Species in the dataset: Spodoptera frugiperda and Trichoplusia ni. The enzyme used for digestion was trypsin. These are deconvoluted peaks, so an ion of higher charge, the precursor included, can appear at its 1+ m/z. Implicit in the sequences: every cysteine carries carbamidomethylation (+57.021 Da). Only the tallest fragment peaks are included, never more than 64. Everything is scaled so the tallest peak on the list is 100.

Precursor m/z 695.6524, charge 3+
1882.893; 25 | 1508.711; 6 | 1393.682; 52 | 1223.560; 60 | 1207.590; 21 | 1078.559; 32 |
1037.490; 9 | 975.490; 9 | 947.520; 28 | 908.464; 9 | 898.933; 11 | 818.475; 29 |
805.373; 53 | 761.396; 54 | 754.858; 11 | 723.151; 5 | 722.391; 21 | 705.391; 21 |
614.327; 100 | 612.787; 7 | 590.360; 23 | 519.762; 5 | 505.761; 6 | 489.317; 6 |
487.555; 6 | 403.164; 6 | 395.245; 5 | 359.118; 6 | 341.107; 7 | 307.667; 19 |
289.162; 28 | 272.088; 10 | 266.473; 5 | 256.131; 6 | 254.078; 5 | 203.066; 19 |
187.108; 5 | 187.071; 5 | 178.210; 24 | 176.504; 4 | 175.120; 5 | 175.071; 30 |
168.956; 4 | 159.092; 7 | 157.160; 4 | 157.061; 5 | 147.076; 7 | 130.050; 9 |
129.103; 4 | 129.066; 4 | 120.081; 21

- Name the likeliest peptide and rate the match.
  DSSSVTDWEMELDTVSRK (confidence 99%)

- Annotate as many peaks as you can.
  1393.68 is y11; 1078.56 is y9; 175.07 is a2; 818.48 is y7; 947.52 is y8; 1882.89 is y16; 590.36 is y5; 705.39 is y6; 203.07 is b2; 754.86 is y12++; 272.09 is b3-H2O; 159.09 is imm W; 359.12 is b4-H2O; 1508.71 is y12; 403.16 is int TDW; 489.32 is y4; 187.11 is int SV; 129.10 is y1-H2O